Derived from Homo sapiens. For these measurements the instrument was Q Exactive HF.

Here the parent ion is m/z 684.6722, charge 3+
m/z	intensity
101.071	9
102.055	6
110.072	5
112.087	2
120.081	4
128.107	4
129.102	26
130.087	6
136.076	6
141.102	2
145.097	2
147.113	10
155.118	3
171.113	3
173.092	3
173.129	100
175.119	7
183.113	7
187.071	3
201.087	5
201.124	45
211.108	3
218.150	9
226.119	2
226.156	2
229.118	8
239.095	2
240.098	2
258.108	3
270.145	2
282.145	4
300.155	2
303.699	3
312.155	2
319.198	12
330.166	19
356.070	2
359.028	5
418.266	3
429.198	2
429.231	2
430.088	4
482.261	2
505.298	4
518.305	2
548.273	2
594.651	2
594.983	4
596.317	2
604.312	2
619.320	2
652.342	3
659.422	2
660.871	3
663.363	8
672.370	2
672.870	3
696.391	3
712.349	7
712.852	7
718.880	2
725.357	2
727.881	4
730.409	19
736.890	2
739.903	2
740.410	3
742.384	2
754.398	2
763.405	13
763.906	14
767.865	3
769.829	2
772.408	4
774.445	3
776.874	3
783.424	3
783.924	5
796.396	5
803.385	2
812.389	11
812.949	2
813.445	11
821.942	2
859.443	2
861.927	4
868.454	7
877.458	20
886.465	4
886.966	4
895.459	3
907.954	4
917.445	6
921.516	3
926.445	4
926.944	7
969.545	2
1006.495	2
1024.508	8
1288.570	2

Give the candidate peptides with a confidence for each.
  TVEVAEGEAVRT(ph)PQSVTAK, confident

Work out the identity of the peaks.
147.113 [y1], 218.150 [y2], 319.198 [y3], 418.266 [y4], 505.298 [y5], 730.409 [y7], 619.320 [y11^2], 712.349 [y13^2], 776.874 [y14^2], 812.389 [y15^2], 861.927 [y16^2], 926.445 [y17^2], 201.124 [b2], 330.166 [b3], 429.231 [b4], 129.102 [y1-H2O], 130.087 [y1-NH3], 813.445 [y8-H3PO4], 969.545 [y9-H3PO4], 663.363 [y13-H3PO4^2], 727.881 [y14-H3PO4^2], 767.865 [y14-H2O^2], 763.405 [y15-H3PO4^2], 803.385 [y15-H2O^2], 877.458 [y17-H3PO4^2], 917.445 [y17-H2O^2], 183.113 [b2-H2O], 312.155 [b3-H2O], 482.261 [b5-H2O], 173.129 [a2], 145.097 [internal TA-CO], 171.113 [internal VA], 173.092 [internal TA], 187.071 [internal EG], 201.087 [internal AE], 211.108 [internal VE-H2O], 226.119 [internal PQ], 229.118 [internal VE], 240.098 [internal AEG-H2O], 258.108 [internal AEG], 282.145 [internal EVA-H2O], 300.155 [internal EVA], 429.198 [internal EVAE], 101.071 [imm. Q], 102.055 [imm. E], 112.087 [imm. R-NH3], 712.852 [y13^2 iso1], 763.906 [y15-H3PO4^2 iso1], 926.944 [y17^2 iso1]

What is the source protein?
Protein LYRIC (MTDH, Q86UE4), residues 132 to 150.

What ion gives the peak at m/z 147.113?
Ion y1 is the peak at m/z 147.113: the last residue (K), charge 1+.

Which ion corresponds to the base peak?
The ion a2 gives the peak at m/z 173.129; it corresponds to the first 2 residues (TV), charge 1+, minus CO.